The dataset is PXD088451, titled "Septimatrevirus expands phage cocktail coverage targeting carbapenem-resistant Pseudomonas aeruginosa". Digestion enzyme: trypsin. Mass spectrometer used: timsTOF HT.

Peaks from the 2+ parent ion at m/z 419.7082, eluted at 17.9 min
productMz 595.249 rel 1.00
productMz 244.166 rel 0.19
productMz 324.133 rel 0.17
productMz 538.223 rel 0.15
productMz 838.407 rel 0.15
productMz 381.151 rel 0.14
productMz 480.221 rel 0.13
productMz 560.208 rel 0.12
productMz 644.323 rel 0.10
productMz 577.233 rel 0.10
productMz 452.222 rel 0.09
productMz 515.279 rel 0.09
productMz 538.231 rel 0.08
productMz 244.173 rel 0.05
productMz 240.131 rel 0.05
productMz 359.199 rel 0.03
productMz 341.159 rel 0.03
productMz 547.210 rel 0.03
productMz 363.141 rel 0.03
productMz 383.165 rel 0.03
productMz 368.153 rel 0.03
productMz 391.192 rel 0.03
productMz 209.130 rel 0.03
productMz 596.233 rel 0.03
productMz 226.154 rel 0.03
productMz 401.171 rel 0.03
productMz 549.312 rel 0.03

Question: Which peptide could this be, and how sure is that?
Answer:
  GHEGVDPK, 0.99

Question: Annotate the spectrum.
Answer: [(595.249, "b6"), (244.166, "y2"), (324.133, "b3"), (838.407, "parent"), (381.151, "b4"), (480.221, "b5"), (644.323, "y6"), (577.233, "b6-H2O"), (452.222, "a5"), (515.279, "y5"), (359.199, "y3"), (363.141, "b4-H2O"), (391.192, "y7++"), (226.154, "y2-H2O")]